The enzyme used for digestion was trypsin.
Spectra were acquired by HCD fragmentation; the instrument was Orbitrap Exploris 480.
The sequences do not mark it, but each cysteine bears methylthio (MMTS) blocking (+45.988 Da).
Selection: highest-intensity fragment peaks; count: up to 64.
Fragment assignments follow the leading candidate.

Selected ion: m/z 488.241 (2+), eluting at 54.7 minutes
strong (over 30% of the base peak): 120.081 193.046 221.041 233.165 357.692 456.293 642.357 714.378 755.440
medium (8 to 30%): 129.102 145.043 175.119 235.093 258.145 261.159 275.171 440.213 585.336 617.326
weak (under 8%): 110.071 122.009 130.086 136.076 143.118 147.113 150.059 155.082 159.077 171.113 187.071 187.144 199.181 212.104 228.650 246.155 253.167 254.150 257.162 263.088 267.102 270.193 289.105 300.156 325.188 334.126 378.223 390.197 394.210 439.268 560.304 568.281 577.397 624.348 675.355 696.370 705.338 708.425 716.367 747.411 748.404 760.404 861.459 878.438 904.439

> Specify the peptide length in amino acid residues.
Its length is 9 residues.

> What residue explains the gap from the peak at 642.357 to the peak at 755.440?
Gap: 113.083 | Match: leucine or isoleucine (L/I) | Residue mass: 113.084

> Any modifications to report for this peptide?
Modifications to report: none.

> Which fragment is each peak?
175.12	y1
246.16	y2
456.29	y4
228.65	y4^2
585.34	y5
642.36	y6
755.44	y7
378.22	y7^2
904.44	y8
221.04	b2
334.13	b3
439.27	y4-NH3
624.35	y6-H2O
193.05	a2
143.12	internal LG-CO
159.08	internal GE-CO
171.11	internal LG
187.07	internal GE
235.09	internal CL-CO
263.09	internal CL
300.16	internal LGE

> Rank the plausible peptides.
ACLGEPLAR (near certain)

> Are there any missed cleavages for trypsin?
Zero missed sites.

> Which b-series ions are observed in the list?
b2 and b3.

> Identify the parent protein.
Cytochrome P450 2D26 (Cyp2d26, P10634), residues 445 to 453 (shared; other genes: 7).